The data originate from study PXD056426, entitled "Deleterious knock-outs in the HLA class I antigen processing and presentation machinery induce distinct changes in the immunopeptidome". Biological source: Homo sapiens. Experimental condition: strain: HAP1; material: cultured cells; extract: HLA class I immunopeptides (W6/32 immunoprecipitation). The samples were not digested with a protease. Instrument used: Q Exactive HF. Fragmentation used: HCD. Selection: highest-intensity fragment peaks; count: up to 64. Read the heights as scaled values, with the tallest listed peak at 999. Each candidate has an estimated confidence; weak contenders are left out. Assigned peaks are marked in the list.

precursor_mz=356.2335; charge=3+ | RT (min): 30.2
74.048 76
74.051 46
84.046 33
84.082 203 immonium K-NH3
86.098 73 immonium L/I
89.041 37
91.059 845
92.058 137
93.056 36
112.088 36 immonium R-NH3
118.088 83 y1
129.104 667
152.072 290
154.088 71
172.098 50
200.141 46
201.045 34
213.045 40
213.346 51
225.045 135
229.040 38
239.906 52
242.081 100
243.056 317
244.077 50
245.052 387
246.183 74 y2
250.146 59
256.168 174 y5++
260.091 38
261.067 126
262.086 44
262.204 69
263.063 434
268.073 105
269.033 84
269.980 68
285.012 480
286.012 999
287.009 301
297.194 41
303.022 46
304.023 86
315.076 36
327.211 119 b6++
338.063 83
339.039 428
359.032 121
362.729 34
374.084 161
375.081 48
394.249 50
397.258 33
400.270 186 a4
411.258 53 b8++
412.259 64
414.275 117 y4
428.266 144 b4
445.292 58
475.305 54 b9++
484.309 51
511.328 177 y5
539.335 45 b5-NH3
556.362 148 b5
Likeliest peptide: RLSAKPPAKV (confidence 90%)
Molecular formula: C48H87N15O12; Intensity explained: 18%; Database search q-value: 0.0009; Order not shown by the fragments: R1-A4, P7-A8